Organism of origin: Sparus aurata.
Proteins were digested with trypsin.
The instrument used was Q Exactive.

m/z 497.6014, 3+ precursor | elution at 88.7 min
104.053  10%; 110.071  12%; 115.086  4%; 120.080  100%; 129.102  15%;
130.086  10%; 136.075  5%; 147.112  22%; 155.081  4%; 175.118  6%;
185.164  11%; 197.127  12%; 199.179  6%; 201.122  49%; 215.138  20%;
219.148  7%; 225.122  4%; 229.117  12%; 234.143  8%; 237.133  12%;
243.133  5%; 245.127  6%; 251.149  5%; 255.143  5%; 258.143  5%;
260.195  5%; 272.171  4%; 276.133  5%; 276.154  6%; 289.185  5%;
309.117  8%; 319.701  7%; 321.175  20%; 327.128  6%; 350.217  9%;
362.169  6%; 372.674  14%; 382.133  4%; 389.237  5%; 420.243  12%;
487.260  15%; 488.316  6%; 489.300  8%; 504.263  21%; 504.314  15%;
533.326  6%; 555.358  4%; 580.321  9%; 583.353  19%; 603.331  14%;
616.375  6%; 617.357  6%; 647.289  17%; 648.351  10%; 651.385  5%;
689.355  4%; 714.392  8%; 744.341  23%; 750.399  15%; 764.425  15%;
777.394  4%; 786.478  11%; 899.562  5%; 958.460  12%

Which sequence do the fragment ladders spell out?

The 3+ precursor at m/z 497.6014 corresponds to a neutral mass of 1489.782 Da.

y series, read from the C-terminus, starting from water plus a proton (19.018):
y1 147.112: +128.094 = K
y2 234.143: +87.031 = S
y3 321.175: +87.032 = S
y4 420.243: +99.068 = V
y5 533.326: +113.083 = L/I
y6 648.351: +115.025 = D
y7 777.394: +129.043 = E
Gap from the last y ion to MH+: 713.40 = a gap that this step does not resolve

With a proton (1.007) as the starting point, the b ladder from the N-terminus reads:
b? 583.353: +582.346 = a gap that this step does not resolve
b? 714.392: +131.039 = M
b? 958.460: +244.068 = a gap, perhaps D + E

From these steps alone: <gap 582.346>MEDLVSSK. L stands for leucine or isoleucine, which have the same mass.

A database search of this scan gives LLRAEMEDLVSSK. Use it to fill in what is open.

582.346: LLRAE, 582.349 by calculation
The peptide's calculated mass is 1489.781 Da.

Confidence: 99%
Fragment ions: 147.112: y(1), 321.175: y(3), 583.353: b(5), 129.102: y(1)-18, 420.243: y(4), 958.460: b(8), 648.351: y(6), 130.086: y(1)-17, 104.053: imm M, 714.392: b(6), 234.143: y(2), 219.148: b(4)-17(2+), 533.326: y(5), 199.179: a(2), 689.355: y(12)(2+), 777.394: y(7), 555.358: a(5)